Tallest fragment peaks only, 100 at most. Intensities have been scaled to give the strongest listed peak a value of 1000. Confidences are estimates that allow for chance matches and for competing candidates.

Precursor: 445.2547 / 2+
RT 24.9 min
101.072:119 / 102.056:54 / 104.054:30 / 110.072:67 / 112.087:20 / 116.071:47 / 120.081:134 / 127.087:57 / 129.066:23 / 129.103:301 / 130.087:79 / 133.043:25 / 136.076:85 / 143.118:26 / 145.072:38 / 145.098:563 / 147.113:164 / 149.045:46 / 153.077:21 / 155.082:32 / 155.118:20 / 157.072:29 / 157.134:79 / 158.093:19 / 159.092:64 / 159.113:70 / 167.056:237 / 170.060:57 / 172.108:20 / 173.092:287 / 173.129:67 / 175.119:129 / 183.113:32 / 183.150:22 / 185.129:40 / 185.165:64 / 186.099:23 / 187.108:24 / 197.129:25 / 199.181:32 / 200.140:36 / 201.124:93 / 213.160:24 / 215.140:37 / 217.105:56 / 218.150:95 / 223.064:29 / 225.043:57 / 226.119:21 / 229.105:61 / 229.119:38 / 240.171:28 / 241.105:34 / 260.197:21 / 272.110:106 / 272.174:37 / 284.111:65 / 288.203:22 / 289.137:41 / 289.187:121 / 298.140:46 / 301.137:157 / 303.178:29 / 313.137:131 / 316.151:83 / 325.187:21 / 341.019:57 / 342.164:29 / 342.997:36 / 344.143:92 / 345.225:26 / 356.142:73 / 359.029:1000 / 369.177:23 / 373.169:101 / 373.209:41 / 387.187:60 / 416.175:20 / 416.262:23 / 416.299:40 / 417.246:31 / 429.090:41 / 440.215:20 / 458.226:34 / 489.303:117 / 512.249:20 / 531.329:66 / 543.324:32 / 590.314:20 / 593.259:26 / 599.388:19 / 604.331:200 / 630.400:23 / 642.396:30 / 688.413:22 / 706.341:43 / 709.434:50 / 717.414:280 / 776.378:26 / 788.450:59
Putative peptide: TALDSLAAK
Match confidence: 99%
Mods: none | Calculated monoisotopic mass: 888.4916 Da | Precursor mass error: +3.6 ppm | Backbone bonds with an ion: 7 of 8 | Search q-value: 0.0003 | Measured neutral mass: 888.495 Da
Ion assignments: 147.113 is y1, 218.150 is y2, 289.187 is y3, 489.303 is y5, 604.331 is y6, 717.414 is y7, 788.450 is y8, 173.092 is b2, 129.103 is y1-H2O, 130.087 is y1-NH3, 200.140 is y2-H2O, 201.124 is y2-NH3, 155.082 is b2-H2O, 145.098 is a2, 298.140 is LDS-H2O internal, 316.151 is LDS internal, 387.187 is ALDS internal

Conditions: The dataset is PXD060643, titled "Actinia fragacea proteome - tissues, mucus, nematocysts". Sample species: Actinia fragacea. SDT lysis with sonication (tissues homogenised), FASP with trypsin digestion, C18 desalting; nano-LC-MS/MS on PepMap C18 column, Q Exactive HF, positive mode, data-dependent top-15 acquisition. Sample details: extract: SDT buffer protein extract, trypsin digest. Digested with trypsin. MS2 spectra: HCD, acquired on Q Exactive HF.